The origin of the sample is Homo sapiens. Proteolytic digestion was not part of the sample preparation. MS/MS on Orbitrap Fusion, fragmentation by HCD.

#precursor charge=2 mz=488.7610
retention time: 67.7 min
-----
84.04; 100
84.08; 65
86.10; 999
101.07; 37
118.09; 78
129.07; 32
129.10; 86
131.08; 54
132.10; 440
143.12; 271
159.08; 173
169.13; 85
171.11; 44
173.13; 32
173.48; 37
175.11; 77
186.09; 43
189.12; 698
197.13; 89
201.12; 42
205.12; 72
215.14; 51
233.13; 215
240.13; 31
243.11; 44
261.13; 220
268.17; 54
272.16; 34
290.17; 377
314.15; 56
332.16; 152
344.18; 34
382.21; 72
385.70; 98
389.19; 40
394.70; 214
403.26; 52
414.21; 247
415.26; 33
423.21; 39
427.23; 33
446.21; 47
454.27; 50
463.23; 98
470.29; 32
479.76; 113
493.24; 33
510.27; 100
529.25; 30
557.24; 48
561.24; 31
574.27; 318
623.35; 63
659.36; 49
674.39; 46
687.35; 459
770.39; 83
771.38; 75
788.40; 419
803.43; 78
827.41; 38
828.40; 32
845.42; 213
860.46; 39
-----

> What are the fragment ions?
y1 = 132.10, y2 = 189.12, y3 = 290.17, y4 = 403.26, b2 = 261.13, b3 = 332.16, b4 = 389.19, b5 = 446.21, b6 = 574.27, b7 = 687.35, b8 = 788.40, b9 = 845.42, y2-H2O = 171.11, y3-H2O = 272.16, b2-CH4SO = 197.13, b3-CH4SO = 268.17, b5-CH4SO = 382.21, b6-CH4SO = 510.27, b6-NH3 = 557.24, b7-CH4SO = 623.35, b8-H2O = 770.39, b8-NH3 = 771.38, b9-H2O = 827.41, b9-NH3 = 828.40, a2 = 233.13, a7 = 659.36, precursor-H2O(2+) = 479.76, internal AG = 129.07, internal TG-CO = 131.08, internal TG = 159.08, internal GQ = 186.09, internal IT = 215.14, internal GGQ = 243.11, internal AGGQ = 314.15, imm Q-NH3 = 84.04, imm L/I = 86.10, imm Q = 101.07

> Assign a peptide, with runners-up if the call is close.
M[Oxidation]LAGGQITGL
Chance of being right: 99%